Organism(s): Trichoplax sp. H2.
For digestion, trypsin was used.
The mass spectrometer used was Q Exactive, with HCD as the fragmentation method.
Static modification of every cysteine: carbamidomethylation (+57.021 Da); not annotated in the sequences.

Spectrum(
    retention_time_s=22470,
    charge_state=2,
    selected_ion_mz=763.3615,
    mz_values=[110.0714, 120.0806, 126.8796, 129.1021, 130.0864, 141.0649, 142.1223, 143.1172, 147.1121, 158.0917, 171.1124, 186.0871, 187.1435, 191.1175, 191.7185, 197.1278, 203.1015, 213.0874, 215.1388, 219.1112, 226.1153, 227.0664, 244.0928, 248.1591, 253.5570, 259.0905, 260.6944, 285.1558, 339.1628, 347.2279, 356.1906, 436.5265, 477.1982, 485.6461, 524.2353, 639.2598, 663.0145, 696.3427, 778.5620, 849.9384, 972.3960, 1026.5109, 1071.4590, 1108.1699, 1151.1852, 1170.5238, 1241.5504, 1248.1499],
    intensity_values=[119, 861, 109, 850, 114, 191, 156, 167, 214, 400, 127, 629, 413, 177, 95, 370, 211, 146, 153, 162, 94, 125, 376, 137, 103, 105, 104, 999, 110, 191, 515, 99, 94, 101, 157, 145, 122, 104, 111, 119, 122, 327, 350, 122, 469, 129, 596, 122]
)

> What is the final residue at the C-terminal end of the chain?
K, that is, lysine.

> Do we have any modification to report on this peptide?
No reportable modification.

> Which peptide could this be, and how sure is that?
NAVAVVDAFDFDDK 99%

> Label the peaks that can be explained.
[(120.08, "immonium F"), (129.10, "y1-H2O+"), (130.09, "y1-NH3+"), (143.12, "internal AV-CO"), (147.11, "y1+"), (158.09, "a2+"), (171.11, "internal AV"), (186.09, "b2+"), (191.12, "internal AF-CO"), (219.11, "internal AF"), (285.16, "b3+"), (339.16, "b4-NH3+"), (356.19, "b4+"), (524.24, "y4+"), (639.26, "y5+"), (972.40, "y8+"), (1071.46, "y9+"), (1170.52, "y10+"), (1241.55, "y11+")]

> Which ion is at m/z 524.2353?
That peak, m/z 524.2353, is y4+: the last 4 residues (FDDK), charge 1+.

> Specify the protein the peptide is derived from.
Acyl-coenzyme A oxidase (TRIADDRAFT_64114, B3S2B5, Trichoplax adhaerens), residues 543 to 556.

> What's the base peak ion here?
You are looking at b3+ at m/z 285.1558, which corresponds to the first 3 residues (NAV), charge 1+.

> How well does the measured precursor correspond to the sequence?
m/z (calc) = 763.3621; error = -0.8 ppm.